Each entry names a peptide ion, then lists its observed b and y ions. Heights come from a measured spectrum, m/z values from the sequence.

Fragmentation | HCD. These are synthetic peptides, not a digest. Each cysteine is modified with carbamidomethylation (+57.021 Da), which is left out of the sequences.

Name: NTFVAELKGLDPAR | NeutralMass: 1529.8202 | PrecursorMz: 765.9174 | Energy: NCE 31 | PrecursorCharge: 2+
(175.12,1500) y1
(216.10,2300) b2
(343.21,10000) y3
(363.17,2600) b3
(378.72,100) y7^2
(435.26,200) y8^2
(458.24,500) y4
(462.23,1100) b4
(533.27,600) b5
(535.30,700) y10^2
(571.32,400) y5
(584.84,600) y11^2
(628.34,3000) y6
(658.37,1400) y12^2
(662.31,700) b6
(708.90,700) y13^2
(756.44,2200) y7
(775.40,400) b7
(869.52,1801) y8
(960.51,300) b9
(998.56,1899) y9
(1069.60,4199) y10
(1073.60,200) b10
(1168.67,1801) y11
(1188.63,1600) b11
(1315.74,700) y12

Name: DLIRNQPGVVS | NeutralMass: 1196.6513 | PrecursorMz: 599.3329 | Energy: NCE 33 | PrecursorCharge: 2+
(106.05,500) y1
(205.12,7100) y2
(229.12,2300) b2
(342.20,400) b3
(370.71,2300) b6^2
(419.23,800) b7^2
(447.74,4700) b8^2
(458.26,1899) y5
(497.28,1500) b9^2
(498.30,600) b4
(546.81,100) b10^2
(612.35,900) b5
(740.40,7002) b6
(856.46,700) y8
(894.48,8198) b8
(969.55,400) y9
(993.55,10000) b9
(1092.62,200) b10

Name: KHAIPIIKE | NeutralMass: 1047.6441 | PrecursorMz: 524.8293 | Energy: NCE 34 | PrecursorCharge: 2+
(148.06,1000) y1
(266.16,2800) b2
(274.17,800) b5^2
(276.16,10000) y2
(330.71,800) b6^2
(337.20,1200) b3
(387.26,400) b7^2
(389.24,2400) y3
(450.28,4199) b4
(460.78,5200) y8^2
(502.32,200) y4
(547.34,800) b5
(599.38,5400) y5
(660.42,4399) b6
(712.46,1000) y6
(773.50,3601) b7
(783.50,1801) y7
(920.56,800) y8

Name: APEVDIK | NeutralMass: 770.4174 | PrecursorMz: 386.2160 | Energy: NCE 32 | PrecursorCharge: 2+
(147.11,4800) y1
(169.10,1300) b2
(260.20,10000) y2
(298.14,800) b3
(350.70,3899) y6^2
(375.22,1300) y3
(397.21,100) b4
(474.29,1899) y4
(512.24,400) b5
(603.33,3999) y5
(700.39,1600) y6

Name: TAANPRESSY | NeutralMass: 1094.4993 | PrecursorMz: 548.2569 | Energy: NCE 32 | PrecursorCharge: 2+
(173.09,8301) b2
(182.08,3899) y1
(244.13,2200) b3
(269.11,1000) y2
(358.17,900) b4
(369.67,400) y6^2
(426.70,200) y7^2
(457.72,400) b9^2
(462.21,300) y8^2
(641.29,300) y5
(738.34,10000) y6
(740.37,300) b7
(827.40,500) b8
(852.38,5000) y7
(914.43,1100) b9
(923.42,9702) y8
(994.46,800) y9